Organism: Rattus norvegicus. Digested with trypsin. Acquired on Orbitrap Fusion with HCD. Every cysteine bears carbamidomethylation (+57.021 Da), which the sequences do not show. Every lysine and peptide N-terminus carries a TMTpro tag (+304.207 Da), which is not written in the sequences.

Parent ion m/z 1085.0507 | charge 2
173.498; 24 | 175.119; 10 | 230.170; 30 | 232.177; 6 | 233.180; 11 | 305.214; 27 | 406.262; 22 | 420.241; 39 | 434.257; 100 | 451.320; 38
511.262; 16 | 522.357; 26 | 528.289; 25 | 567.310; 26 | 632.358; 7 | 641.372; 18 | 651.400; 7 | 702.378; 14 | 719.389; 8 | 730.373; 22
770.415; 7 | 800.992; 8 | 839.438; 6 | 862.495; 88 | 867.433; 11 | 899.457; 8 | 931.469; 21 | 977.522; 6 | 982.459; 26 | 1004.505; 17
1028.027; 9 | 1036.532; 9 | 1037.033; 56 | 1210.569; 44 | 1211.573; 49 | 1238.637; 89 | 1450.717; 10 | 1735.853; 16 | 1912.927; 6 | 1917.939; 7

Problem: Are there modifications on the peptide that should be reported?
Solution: No modifications to list.

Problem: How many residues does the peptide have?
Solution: The peptide is 16 residues long.

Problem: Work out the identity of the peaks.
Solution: [(175.12, "y1"), (528.29, "y4"), (641.37, "y5"), (770.42, "y6"), (899.46, "y7"), (1238.64, "y10"), (1450.72, "y12"), (1735.85, "y15"), (434.26, "b1"), (632.36, "b3"), (719.39, "b4"), (931.47, "b6"), (511.26, "y4-NH3"), (406.26, "a1"), (305.21, "cleaved tag")]

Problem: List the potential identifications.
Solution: EPTSPDPLEEELPQQR
Confidence: confident

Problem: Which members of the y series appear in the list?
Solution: y1, y4, y5, y6, y7, y10, y12 and y15.

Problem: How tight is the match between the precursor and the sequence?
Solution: The m/z should be 1085.0534 in theory, so the error is -2.5 ppm.

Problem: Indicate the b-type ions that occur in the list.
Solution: b1, b3, b4 and b6.